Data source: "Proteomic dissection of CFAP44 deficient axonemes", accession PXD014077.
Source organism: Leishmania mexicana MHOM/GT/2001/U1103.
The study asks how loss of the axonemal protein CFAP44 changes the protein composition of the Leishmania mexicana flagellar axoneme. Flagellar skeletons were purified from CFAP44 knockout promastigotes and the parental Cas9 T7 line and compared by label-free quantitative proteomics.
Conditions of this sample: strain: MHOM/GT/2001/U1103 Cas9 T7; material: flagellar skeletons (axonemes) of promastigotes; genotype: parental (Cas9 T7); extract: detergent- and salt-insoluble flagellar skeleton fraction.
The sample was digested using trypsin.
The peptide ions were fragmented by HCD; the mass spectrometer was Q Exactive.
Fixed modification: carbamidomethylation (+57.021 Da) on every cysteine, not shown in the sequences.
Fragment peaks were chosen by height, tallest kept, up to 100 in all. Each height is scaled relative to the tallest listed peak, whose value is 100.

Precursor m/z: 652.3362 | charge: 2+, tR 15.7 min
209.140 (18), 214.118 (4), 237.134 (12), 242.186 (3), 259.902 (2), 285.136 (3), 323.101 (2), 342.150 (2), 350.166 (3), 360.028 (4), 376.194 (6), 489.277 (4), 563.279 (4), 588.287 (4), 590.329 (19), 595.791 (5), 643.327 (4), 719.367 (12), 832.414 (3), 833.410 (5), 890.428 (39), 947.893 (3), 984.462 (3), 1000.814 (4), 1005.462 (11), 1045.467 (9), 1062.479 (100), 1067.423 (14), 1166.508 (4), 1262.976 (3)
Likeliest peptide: IKGDGNETLSNR
Certainty: 99%
PTMs: none
Chemical formula: C52H90N18O21
Theoretical neutral mass: 1302.6528 Da
Precursor error: +3.9 ppm
Bond coverage: 9 of 11
Protein: Tetratricopeptide repeat domain 39B (LMXM_29_3690, E9B1E3)
Location: 552-563
Taxon: Leishmania mexicana
Order not fixed by the main ion series: S10-R12
Peaks accounted for:
1062.479,y10
890.428,y8
590.329,y5
719.367,y6
1005.462,y9
376.194,y3
595.791,y11^2+
833.410,y7
489.277,y4
643.327,p-H2O^2+
242.186,b2